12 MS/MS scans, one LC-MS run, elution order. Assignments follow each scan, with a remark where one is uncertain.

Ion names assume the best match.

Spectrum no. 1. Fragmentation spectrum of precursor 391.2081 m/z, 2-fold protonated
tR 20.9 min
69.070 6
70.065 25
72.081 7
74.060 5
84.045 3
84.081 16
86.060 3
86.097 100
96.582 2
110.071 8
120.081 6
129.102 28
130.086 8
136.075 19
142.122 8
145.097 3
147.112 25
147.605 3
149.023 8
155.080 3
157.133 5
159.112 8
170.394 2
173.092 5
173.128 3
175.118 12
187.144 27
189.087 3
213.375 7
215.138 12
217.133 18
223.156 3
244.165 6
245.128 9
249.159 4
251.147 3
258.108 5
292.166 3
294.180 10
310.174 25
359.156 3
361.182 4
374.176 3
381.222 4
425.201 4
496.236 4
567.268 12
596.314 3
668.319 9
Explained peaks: 74.060: imm T, 84.081: imm K-NH3, 86.097: imm L/I, 129.102: y1-H2O, 130.086: y1-NH3, 136.075: imm Y, 145.097: internal-TA-CO, 147.112: y1, 155.080: internal-TA-H2O, 173.092: internal-TA, 187.144: a2, 215.138: b2, 258.108: internal-AAD, 292.166: y2-H2O, 310.174: y2, 359.156: internal-TAAD, 425.201: y3, 496.236: y4, 567.268: y5, 668.319: y6
Top candidate: ITAADYK
Confidence: 99%
Also possible: none
Modified residues: none; Molecular formula: C35H56N8O12; Mass error: -0.2 ppm; Bond coverage: 6 of 6; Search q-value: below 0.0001; Order not shown by the fragments: none

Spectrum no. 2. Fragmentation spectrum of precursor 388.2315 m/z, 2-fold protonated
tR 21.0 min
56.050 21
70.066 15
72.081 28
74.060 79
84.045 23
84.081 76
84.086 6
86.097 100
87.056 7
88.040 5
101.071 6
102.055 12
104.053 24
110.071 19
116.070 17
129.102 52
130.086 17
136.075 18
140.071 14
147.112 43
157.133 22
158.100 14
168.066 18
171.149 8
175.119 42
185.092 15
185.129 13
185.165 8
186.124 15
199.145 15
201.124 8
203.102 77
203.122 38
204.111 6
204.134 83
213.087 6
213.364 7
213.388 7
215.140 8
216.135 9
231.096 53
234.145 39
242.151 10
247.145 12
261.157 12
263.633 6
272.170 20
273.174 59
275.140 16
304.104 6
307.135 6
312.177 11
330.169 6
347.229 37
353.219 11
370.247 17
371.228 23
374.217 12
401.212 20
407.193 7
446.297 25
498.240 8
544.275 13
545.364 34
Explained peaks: 72.081: imm V, 74.060: a1, 84.045: imm E-H2O, 84.081: imm K-NH3, 86.097: imm L/I, 102.055: imm E, 129.102: y1-H2O, 130.086: y1-NH3, 147.112: y1, 203.102: a2, 213.087: b2-H2O, 215.140: y4-NH3 2+, 216.135: y2-H2O, 231.096: b2, 234.145: y2, 330.169: b3, 347.229: y3, 446.297: y4, 545.364: y5
Top candidate: TEVVLSK
Confidence: 99%
Also possible: none
Modified residues: none; Molecular formula: C34H62N8O12; Mass error: -0.4 ppm; Bond coverage: 5 of 6; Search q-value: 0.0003; Order not shown by the fragments: T1-E2

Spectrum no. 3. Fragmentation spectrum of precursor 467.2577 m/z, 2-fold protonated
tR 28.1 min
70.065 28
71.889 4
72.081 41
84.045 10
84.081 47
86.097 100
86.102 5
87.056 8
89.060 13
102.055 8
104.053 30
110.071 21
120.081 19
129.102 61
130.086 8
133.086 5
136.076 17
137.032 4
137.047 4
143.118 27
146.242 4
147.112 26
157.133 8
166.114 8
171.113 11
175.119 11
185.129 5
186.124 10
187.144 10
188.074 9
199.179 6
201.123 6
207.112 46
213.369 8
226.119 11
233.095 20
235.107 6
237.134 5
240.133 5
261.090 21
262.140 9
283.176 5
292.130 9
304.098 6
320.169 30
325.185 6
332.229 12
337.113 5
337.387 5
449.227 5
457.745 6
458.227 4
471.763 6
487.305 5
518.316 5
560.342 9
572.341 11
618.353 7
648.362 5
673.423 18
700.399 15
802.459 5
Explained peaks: 84.045: imm E-H2O, 84.081: imm K-NH3, 86.097: imm L/I, 102.055: imm E, 104.053: imm M, 129.102: y1-H2O, 130.086: y1-NH3, 147.112: y1, 233.095: a2, 261.090: b2, 332.229: y3, 560.342: y5, 673.423: y6, 802.459: y7
Top candidate: MELLDGKK
Confidence: 70%
Also possible: MEILDGKK (25%)

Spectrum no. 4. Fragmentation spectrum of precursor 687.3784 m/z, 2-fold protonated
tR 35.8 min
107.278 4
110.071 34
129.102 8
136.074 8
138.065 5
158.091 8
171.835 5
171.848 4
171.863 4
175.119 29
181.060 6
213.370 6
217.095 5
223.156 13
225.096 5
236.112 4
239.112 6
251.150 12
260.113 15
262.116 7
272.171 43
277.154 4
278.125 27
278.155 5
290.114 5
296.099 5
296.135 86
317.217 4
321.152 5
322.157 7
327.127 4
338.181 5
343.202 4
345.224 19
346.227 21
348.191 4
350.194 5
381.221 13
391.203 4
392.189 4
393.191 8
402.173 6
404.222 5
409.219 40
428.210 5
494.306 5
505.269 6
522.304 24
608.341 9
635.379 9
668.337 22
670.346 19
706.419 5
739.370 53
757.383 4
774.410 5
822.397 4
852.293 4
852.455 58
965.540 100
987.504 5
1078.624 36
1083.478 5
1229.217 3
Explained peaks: 110.071: imm H, 136.074: imm Y, 158.091: y1-NH3, 175.119: y1, 223.156: internal-HI-CO, 225.096: internal-SH, 251.150: internal-HI, 278.125: b3-H2O, 296.135: b3, 338.181: internal-SHI, 348.191: internal-LAY, 381.221: a4, 391.203: b4-H2O, 404.222: y4, 409.219: b4, 494.306: a5, 505.269: y5, 522.304: b5, 608.341: y11 2+, 635.379: b6, 668.337: y6, 706.419: b7, 739.370: y7, 852.455: y8, 965.540: y9, 1078.624: y10
Top candidate: ASHILLAYTGATR
Confidence: 99%
Also possible: none
Modified residues: none; Molecular formula: C61H100N18O18; Mass error: -2.9 ppm; Bond coverage: 9 of 12; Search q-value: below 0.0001; Order not shown by the fragments: A1-S2, G10-T12

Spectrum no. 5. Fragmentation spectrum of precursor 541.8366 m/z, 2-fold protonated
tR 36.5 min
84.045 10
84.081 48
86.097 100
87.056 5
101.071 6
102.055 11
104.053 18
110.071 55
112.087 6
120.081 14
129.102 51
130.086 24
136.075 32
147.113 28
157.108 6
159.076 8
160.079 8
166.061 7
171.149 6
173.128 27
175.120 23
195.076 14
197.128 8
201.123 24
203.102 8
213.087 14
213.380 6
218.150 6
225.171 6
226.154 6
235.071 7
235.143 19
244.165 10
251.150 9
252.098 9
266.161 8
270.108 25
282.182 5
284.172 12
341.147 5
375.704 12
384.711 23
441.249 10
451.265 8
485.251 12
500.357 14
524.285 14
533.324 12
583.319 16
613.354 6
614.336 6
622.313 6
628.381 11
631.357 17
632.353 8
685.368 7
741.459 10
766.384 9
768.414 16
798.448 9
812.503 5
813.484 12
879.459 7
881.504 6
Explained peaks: 86.097: imm L/I, 112.087: imm R-NH3, 157.108: y1-H2O, 175.120: y1, 451.265: b4-NH3, 500.357: y4, 533.324: parent-NH3 2+, 583.319: b5, 813.484: y7
Top candidate: RIPTDVIIR
Confidence: 90%
Also possible: none
Modified residues: none; Molecular formula: C48H87N15O13; Mass error: -2.0 ppm; Bond coverage: 3 of 8; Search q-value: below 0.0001; Order not shown by the fragments: R1-I2, P3-D5, V6-I8

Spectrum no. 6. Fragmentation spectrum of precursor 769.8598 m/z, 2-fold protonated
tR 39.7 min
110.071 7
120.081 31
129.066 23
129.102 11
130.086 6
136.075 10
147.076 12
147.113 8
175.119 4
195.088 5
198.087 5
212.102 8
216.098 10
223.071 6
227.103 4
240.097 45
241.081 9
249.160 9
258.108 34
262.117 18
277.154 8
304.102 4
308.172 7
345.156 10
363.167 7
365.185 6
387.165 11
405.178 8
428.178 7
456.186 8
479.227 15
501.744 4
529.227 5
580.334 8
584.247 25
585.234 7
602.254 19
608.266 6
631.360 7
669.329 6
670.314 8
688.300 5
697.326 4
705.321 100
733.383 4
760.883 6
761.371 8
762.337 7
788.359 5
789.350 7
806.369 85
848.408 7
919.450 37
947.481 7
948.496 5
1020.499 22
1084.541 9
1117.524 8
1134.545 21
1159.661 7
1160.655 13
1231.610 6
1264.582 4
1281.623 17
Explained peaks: 120.081: imm F, 129.102: y1-H2O, 130.086: y1-NH3, 147.113: y1, 198.087: internal-NT-H2O, 216.098: internal-NT, 227.103: internal-PE, 240.097: b2-H2O, 241.081: b2-NH3, 258.108: b2, 262.117: internal-FN, 345.156: internal-FNT-H2O, 363.167: internal-FNT, 365.185: y3, 387.165: b3-H2O, 405.178: b3, 428.178: internal-PENS, 479.227: y4, 501.744: y9-H2O 2+, 602.254: b5-H2O, 608.266: y5, 688.300: y6-NH3, 705.321: y6, 788.359: y7-H2O, 789.350: y7-NH3, 806.369: y7, 919.450: y8, 1020.499: y9, 1117.524: y10-NH3, 1134.545: y10, 1264.582: y11-NH3, 1281.623: y11
Top candidate: EQFNTITPENSMK
Confidence: 99%
Also possible: none
Modified residues: none; Molecular formula: C65H103N17O24S; Mass error: -2.1 ppm; Bond coverage: 10 of 12; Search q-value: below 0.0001; Order not shown by the fragments: E1-Q2, S11-M12

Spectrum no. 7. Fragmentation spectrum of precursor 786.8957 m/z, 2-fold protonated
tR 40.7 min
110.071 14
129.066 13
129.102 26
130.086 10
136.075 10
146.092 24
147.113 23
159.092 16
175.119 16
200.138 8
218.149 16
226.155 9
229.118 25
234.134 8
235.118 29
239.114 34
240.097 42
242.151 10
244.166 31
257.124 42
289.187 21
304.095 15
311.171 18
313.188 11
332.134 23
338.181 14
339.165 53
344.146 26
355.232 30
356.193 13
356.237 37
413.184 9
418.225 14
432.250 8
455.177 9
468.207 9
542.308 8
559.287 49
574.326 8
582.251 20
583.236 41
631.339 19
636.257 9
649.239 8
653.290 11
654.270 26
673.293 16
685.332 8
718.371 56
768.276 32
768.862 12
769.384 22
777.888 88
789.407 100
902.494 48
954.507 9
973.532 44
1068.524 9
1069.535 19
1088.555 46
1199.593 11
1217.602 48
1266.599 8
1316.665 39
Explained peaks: 129.102: y1-H2O, 130.086: y1-NH3, 147.113: y1, 200.138: y2-H2O, 218.149: y2, 229.118: internal-VE, 239.114: b2-H2O, 240.097: b2-NH3, 257.124: b2, 289.187: y3, 338.181: b3-H2O, 339.165: b3-NH3, 344.146: internal-VED, 356.193: b3, 418.225: y4, 468.207: b4-NH3, 582.251: b5-H2O, 583.236: b5-NH3, 631.339: y7, 653.290: b6-H2O, 654.270: b6-NH3, 718.371: y8, 777.888: parent-H2O 2+, 789.407: y9, 902.494: y10, 973.532: y11, 1088.555: y12, 1199.593: y13-H2O, 1217.602: y13, 1266.599: b13-H2O, 1316.665: y14
Top candidate: QQVEDALASGGVEAAK
Confidence: 99%
Also possible: none
Modified residues: none; Molecular formula: C65H109N19O26; Mass error: -1.4 ppm; Bond coverage: 12 of 15; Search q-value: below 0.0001; Order not shown by the fragments: G10-V12

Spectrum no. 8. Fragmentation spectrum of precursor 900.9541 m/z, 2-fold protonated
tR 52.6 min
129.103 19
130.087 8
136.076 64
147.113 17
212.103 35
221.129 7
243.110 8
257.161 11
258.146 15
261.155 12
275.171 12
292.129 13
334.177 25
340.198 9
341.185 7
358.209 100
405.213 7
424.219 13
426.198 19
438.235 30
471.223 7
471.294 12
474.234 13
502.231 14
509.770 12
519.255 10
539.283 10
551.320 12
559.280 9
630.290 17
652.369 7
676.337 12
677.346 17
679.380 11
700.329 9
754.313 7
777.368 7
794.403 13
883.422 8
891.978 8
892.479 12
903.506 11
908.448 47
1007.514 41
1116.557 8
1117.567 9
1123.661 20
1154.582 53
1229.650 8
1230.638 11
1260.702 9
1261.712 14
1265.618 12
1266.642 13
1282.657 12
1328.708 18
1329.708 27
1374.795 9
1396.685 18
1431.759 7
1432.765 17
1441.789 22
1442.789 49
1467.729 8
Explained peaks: 129.103: y1-H2O, 130.087: y1-NH3, 136.076: imm Y, 147.113: y1, 243.110: internal-NQ, 257.161: y2-H2O, 258.146: y2-NH3, 275.171: y2, 292.129: internal-YQ, 334.177: b3, 405.213: b4, 438.235: y3, 471.223: internal-NDQL, 502.231: b5-NH3, 519.255: b5, 551.320: y4, 630.290: b6-NH3, 679.380: y5, 777.368: b7-NH3, 794.403: y6, 908.448: y7, 1007.514: b9, 1154.582: y9, 1265.618: y10-NH3, 1282.657: y10, 1396.685: y11, 1467.729: y12
Top candidate: LGYANQFVNDQLYQK
Confidence: 99%
Also possible: none
Modified residues: none; Molecular formula: C82H121N21O25; Mass error: +5.2 ppm; Bond coverage: 11 of 14; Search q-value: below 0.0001; Order not shown by the fragments: L1-Y3, F7-V8
Further peaks fit a co-eluting peptide: NPDVIHPDQVLVIPNK (2+), giving 212.103: b2, 261.155: y2, 358.209: y3, 426.198: b4, 471.294: y4, 539.283: b5, 676.337: b6

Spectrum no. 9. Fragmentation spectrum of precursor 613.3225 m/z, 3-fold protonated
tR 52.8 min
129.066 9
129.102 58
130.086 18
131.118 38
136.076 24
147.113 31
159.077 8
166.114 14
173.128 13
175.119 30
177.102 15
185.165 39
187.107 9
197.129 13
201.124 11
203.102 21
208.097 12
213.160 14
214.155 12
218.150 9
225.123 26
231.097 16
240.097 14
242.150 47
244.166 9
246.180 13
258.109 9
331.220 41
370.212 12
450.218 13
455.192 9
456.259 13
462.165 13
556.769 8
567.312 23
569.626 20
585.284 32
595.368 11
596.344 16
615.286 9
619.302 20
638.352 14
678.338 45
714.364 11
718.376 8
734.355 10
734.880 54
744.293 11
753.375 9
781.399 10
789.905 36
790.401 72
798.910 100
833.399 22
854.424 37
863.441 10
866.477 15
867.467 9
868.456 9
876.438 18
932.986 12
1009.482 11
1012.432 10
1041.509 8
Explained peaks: 159.077: internal-GT, 166.114: y2 2+, 173.128: internal-SI-CO, 175.119: y1, 201.124: internal-SI, 214.155: a2, 225.123: b2-NH3, 242.150: b2, 331.220: y2, 370.212: b3, 678.338: y11 2+, 734.355: y6-NH3, 734.880: y12 2+, 789.905: y13-H2O 2+, 790.401: y13-NH3 2+, 798.910: y13 2+, 854.424: y14-NH3 2+, 1009.482: y8-NH3
Top candidate: LQQIESIQFGTFDRR
Confidence: 90%
Also possible: none
Modified residues: none; Molecular formula: C81H128N24O25; Mass error: -1.4 ppm; Bond coverage: 5 of 14; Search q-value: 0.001; Order not shown by the fragments: L1-Q2, E5-D13

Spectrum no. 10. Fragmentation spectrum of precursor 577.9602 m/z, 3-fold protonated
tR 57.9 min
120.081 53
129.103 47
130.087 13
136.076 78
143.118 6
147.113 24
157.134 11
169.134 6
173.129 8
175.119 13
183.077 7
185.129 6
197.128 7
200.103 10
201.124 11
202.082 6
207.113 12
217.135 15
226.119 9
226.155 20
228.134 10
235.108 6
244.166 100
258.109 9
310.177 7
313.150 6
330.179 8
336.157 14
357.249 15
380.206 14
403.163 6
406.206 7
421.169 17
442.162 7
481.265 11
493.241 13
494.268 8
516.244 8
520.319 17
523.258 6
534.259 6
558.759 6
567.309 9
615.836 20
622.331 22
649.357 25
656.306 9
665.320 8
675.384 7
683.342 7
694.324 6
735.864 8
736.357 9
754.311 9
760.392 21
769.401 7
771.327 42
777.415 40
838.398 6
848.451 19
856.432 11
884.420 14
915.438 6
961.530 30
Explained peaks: 129.103: y1-H2O, 130.087: y1-NH3, 136.076: imm Y, 147.113: y1, 157.134: internal-LA-CO, 185.129: internal-LA, 200.103: internal-AQ, 202.082: b2, 226.155: y2-H2O, 244.166: y2, 258.109: internal-QE, 313.150: b3-NH3, 330.179: b3, 357.249: y3, 380.206: y6-H2O 2+, 403.163: internal-QEY-H2O, 406.206: internal-NKY, 421.169: internal-QEY, 442.162: internal-YYD, 493.241: b4, 520.319: y4, 534.259: internal-QEYL, 649.357: y5, 656.306: b5, 754.311: b6-NH3, 760.392: y6-NH3, 771.327: b6, 777.415: y6, 848.451: y7, 884.420: b7, 961.530: y8
Top candidate: SNKYYDLAQEYLPK
Confidence: 99%
Also possible: none
Modified residues: none; Molecular formula: C80H118N18O25; Mass error: +4.2 ppm; Bond coverage: 12 of 13; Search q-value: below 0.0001; Order not shown by the fragments: S1-N2

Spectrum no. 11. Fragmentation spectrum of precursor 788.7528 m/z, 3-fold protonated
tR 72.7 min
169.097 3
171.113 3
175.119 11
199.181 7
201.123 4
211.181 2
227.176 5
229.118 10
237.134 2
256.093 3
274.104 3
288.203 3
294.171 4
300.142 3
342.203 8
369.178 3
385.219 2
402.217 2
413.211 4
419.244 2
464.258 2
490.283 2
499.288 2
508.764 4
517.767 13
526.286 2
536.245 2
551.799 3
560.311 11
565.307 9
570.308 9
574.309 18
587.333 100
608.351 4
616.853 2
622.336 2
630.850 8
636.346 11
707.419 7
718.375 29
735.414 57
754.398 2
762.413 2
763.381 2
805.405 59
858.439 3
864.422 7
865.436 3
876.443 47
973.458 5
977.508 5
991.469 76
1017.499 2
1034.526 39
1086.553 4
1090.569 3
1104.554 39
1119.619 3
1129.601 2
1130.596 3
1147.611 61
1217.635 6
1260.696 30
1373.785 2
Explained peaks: 169.097: internal-PA, 171.113: b2, 175.119: y1, 199.181: internal-II-CO, 201.123: internal-DI-CO, 227.176: internal-II, 229.118: internal-DI, 237.134: y4-NH3 2+, 256.093: internal-DAS-H2O, 274.104: internal-DAS, 288.203: y2, 294.171: y5 2+, 342.203: internal-DII, 369.178: b4-NH3, 402.217: y3-NH3, 419.244: y3, 464.258: internal-NLHV, 490.283: y4, 499.288: b5, 508.764: b10-H2O 2+, 517.767: b10 2+, 526.286: internal-PSDII, 565.307: b11-H2O 2+, 570.308: y5-NH3, 574.309: b11 2+, 587.333: y5, 608.351: a6, 622.336: b12-NH3 2+, 630.850: b12 2+, 636.346: b6, 707.419: a7, 718.375: y6, 735.414: b7, 805.405: y7, 858.439: y8-H2O, 876.443: y8, 973.458: y9-H2O, 991.469: y9, 1017.499: b10-NH3, 1034.526: b10, 1086.553: y10-H2O, 1104.554: y10, 1119.619: a11, 1129.601: b11-H2O, 1130.596: b11-H2O isotope, 1147.611: b11, 1217.635: y11, 1260.696: b12, 1373.785: b13
Top candidate: GITNLHVPSDIIIDASMPAMIR
Confidence: 99%
Also possible: none
Modified residues: none; Molecular formula: C103H174N28O31S2; Mass error: +1.0 ppm; Bond coverage: 16 of 21; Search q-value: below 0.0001; Order not shown by the fragments: G1-I2, T3-L5, P8-D10

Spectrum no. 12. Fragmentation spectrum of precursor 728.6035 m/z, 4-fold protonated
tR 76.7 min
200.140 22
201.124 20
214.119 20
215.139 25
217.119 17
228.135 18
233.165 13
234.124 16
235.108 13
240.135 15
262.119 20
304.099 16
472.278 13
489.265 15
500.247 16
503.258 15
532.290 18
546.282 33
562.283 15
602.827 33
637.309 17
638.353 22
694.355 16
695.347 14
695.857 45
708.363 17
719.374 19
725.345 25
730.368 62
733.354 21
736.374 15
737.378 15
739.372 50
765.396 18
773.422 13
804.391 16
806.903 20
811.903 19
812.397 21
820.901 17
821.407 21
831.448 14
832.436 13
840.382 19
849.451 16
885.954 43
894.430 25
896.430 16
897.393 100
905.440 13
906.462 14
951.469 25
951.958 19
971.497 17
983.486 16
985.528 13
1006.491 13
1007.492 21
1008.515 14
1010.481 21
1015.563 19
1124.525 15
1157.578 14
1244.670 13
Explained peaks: 200.140: internal-NL-CO, 228.135: internal-NL, 234.124: internal-FN-CO, 262.119: internal-FN, 489.265: b8 2+, 500.247: b4, 546.282: b9 2+, 562.283: y5, 602.827: b10 2+, 637.309: b5, 638.353: b11 2+, 695.857: b12 2+, 725.345: y6, 730.368: b13-H2O 2+, 736.374: b6, 739.372: b13 2+, 811.903: b14-H2O 2+, 812.397: b14-NH3 2+, 820.901: b14 2+, 821.407: b14 2+ isotope, 831.448: b7-H2O, 832.436: b7-NH3, 840.382: y7, 849.451: b7, 894.430: b15 2+, 897.393: y8, 951.469: b16 2+, 1010.481: y9, 1124.525: y10
Top candidate: RIDDHVLQNLADSYFNIGDYTNAEK
Confidence: 99%
Also possible: none
Modified residues: none; Molecular formula: C127H191N35O44; Mass error: +2.2 ppm; Bond coverage: 17 of 24; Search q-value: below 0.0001; Order not shown by the fragments: R1-D4, T21-K25

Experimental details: Sampled organism(s): Maribacter sp. MAR_2009_72. The study asks how particle-associated Maribacter strains degrade laminarin without a canonical polysaccharide utilization locus. Maribacter sp. MAR_2009_72 was grown on limiting casamino acids alone or with added laminarin, glucose or galactose, in triplicate cultures, and whole-cell proteomes were compared. Recorded for this sample: strain: MAR_2009_72 (DSM 29384); material: cells; medium: HaHa_100V with 0.3 g/L casamino acids; treatment: galactose; dose: 2 g/L; time: harvest at OD600 0.25. Peptides were produced with trypsin as the protease. Fragmentation was carried out by HCD, with Q Exactive HF as the instrument.